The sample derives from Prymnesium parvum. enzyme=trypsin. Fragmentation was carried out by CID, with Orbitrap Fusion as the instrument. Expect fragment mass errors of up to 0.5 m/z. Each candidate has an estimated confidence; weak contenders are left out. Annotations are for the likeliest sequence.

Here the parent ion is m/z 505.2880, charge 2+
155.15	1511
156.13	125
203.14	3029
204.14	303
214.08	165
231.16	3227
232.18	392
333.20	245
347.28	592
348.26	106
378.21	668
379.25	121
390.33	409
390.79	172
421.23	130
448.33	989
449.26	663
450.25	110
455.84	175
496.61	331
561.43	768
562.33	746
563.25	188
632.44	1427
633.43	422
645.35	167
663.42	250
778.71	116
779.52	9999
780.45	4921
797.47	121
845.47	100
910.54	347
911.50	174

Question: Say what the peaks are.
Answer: 347.28 y3; 448.33 y4; 561.43 y5; 632.44 y6; 779.52 y7; 390.33 y7^2; 910.54 y8; 231.16 b2; 378.21 b3; 449.26 b4; 562.33 b5; 663.42 b6; 645.35 b6-18; 845.47 b8-18; 203.14 a2; 379.25 b3 isotope; 450.25 b4 isotope; 563.25 b5 isotope; 633.43 y6 isotope; 780.45 y7 isotope; 911.50 y8 isotope

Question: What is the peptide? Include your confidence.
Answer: VMFALTSIK
Conf.: 0.99

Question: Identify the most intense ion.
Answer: For m/z 779.52, the assignment is y7: the last 7 residues (FALTSIK), charge 1+.

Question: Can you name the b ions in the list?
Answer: b2, b3, b4, b5 and b6.

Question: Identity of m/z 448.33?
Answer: At m/z 448.33: y4, corresponding to the last 4 residues (TSIK), charge 1+.